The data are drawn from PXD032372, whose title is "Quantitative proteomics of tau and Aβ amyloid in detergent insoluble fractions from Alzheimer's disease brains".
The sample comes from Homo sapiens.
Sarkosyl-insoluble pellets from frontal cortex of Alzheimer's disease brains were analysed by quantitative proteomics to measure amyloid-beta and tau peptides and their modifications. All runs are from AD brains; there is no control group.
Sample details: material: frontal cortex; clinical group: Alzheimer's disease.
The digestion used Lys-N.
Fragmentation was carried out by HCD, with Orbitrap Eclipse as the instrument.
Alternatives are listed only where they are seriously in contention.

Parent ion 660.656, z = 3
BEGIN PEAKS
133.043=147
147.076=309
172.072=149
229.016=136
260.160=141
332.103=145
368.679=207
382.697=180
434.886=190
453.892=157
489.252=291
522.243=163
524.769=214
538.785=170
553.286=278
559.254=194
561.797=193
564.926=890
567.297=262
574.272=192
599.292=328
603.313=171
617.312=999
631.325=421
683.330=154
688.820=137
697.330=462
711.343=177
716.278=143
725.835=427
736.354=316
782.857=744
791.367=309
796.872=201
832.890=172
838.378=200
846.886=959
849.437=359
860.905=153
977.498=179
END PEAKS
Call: M(ox)RE(-h2o)IVHIQAGQC(cam)GNQIGA (confidence 0.20); alternatively M(ox)RE(-h2o)IVHLQAGQC(cam)GNQIGA (confidence 0.20); alternatively something else (confidence 0.60)
Measured neutral mass: 1978.946 Da
Peak assignments (best match):
133.04  imm(C(cam))
147.08  y2
260.16  y3
382.70  b6++
538.79  b9++
567.30  b10++
631.33  b11++
711.34  b12++
796.87  b14++
860.91  b15++